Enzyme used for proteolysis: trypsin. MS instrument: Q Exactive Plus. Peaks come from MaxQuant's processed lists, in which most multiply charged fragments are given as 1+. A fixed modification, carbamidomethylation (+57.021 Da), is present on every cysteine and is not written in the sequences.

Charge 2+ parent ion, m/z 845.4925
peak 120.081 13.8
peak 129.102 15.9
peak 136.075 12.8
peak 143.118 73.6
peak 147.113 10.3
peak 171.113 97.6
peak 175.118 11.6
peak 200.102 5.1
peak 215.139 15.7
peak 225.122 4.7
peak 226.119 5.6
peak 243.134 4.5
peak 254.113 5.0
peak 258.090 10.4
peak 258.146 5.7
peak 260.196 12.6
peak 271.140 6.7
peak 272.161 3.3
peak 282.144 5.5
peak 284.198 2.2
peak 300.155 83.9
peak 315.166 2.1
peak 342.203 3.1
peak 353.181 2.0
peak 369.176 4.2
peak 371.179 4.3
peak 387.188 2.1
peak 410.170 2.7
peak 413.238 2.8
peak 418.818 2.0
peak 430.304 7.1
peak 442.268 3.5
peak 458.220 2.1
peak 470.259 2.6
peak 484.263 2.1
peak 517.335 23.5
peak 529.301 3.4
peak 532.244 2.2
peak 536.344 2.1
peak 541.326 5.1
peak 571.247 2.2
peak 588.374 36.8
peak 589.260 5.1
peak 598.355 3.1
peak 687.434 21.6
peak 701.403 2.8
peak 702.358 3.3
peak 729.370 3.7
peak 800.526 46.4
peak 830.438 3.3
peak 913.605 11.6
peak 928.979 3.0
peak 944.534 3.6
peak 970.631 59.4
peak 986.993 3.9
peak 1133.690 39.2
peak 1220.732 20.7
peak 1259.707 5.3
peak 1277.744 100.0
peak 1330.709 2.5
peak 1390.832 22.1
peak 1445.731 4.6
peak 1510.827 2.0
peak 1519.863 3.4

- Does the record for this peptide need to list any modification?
  Nope.

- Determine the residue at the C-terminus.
  It is lysine (K).

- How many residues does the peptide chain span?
  17 residues long.

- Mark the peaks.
  147.11: y1; 260.20: y2; 430.30: y4; 517.34: y5; 588.37: y6; 687.43: y7; 800.53: y8; 913.61: y9; 970.63: y10; 1133.69: y11; 1220.73: y12; 1277.74: y13; 1390.83: y14; 1519.86: y15; 171.11: b2; 300.16: b3; 413.24: b4; 470.26: b5; 129.10: y1-H2O; 282.14: b3-H2O; 143.12: a2; 272.16: a3; 442.27: a5; 215.14: int(EL-CO); 225.12: int(EL-H2O); 243.13: int(EL); 258.15: int(LGS); 284.20: int(GIL); 315.17: int(VASG); 342.20: int(VEL); 387.19: int(ELGS); 136.08: Imm-Y

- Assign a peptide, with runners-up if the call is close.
  AVELGSYGILVASGIIK
Posterior probability: 99%

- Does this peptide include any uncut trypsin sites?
  It has none.

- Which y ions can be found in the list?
  y1, y2, y4, y5, y6, y7, y8, y9, y10, y11, y12, y13, y14 and y15.

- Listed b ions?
  b2, b3, b4 and b5.